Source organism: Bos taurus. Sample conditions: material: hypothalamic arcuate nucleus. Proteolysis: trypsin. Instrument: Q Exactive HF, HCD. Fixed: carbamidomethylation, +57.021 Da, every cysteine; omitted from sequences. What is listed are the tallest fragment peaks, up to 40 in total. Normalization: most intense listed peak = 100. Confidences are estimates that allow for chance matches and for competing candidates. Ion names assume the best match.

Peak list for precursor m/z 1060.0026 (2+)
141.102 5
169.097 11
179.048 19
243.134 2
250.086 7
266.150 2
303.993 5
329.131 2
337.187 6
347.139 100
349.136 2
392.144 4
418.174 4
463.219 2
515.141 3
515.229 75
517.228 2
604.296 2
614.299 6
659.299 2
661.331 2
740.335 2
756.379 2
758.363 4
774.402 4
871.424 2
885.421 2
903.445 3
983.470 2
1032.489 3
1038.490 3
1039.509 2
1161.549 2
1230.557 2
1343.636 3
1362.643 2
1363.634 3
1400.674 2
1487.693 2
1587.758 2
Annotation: 179.05 y1 +C, 250.09 y2 +A, 347.14 y3 +P, 418.17 y4 +A, 515.23 y5 +P, 614.30 y6 +V, 758.36 y8 +GS, 871.42 y9 +L, 392.14 b3 +FED, 604.30 b5 +VL, 774.40 b7 +GL, 903.45 b8 +E, 1032.49 b9 +E, 1161.55 b10 +E, 329.13 y3-18, 740.34 y8-18, 885.42 b8-18, 1230.56 b11-18, 1343.64 b12-18, 1400.67 b13-18, 1487.69 b14-18, 141.10 internal-PA-28, 169.10 internal-PA, 243.13 internal-LE, 266.15 internal-PAP, 337.19 internal-PAPA
Interpretation: FEDVLGLEEESLGSVPAPAC (99%)
Modified residues: only the fixed ones | Formula: C92H143N21O34S | Calculated mass: 2117.9827 Da | Intensity explained: 90% | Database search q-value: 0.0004 | Peptide ends: one end was not made by the enzyme | Order not shown by the fragments: F1-D3, V4-L5, G6-L7, G13-S14